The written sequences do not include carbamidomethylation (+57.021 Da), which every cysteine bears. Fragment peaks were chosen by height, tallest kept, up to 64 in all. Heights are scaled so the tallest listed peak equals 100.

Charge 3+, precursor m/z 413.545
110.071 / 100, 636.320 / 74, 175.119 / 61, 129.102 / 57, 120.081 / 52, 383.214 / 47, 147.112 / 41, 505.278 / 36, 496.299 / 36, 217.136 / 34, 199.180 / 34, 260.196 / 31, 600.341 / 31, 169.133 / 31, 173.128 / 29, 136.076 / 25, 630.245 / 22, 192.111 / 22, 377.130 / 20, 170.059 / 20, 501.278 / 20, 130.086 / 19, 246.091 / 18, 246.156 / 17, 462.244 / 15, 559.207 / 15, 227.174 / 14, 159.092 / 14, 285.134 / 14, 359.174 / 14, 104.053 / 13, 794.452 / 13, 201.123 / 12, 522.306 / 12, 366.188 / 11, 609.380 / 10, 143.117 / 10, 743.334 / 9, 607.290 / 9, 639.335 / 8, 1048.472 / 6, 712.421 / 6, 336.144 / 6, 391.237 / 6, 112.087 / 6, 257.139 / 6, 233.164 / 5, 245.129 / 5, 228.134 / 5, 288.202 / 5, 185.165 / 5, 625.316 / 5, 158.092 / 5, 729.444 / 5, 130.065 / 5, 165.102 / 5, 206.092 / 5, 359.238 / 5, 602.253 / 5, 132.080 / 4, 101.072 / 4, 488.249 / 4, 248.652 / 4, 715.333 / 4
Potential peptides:
#1 HFCGGALIHAR (prob. 99%)
Molecular formula: C54H83N19O13S
Monoisotopic mass: 1237.6138 Da
Cleavages seen: 7 of 10
Protein match: Azurocidin (AZU1, P20160)
Residues: 50-60
Observed mass: 1237.613 Da
Annotation: {"immonium H": 110.071, "immonium R-NH3": 112.087, "immonium F": 120.081, "y1-NH3": 158.092, "y1": 175.119, "y3^2": 192.111, "y2": 246.156, "y4^2": 248.652, "a2": 257.139, "b2": 285.134, "y3-NH3": 366.188, "y3": 383.214, "y4": 496.299, "b5": 559.207, "a6": 602.253, "y5": 609.380, "b6": 630.245, "a7": 715.333, "b7": 743.334}

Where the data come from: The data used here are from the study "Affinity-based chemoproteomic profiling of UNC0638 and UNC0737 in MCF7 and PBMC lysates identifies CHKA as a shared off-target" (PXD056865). Source organism: Homo sapiens. Affinity-based chemoproteomics was used to find protein targets of the G9a/GLP inhibitor UNC0638 and its inactive control UNC0737. A biotinylated UNC0638 analogue on streptavidin beads enriched binders from MCF7 or PBMC lysates pre-incubated with DMSO, UNC0638 or UNC0737 as competitors. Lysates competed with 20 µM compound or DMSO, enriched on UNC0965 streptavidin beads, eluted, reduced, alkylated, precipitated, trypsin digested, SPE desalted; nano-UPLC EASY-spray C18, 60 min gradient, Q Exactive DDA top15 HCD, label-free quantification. Experimental condition: strain: peripheral blood mononuclear cells; material: whole cell lysate; extract: affinity pull-down on immobilised UNC0965 (biotinylated UNC0638). Protease used: trypsin. The peptides were measured on Q Exactive. Multiply charged fragments may be listed at their singly charged m/z, since the data were charge-deconvoluted.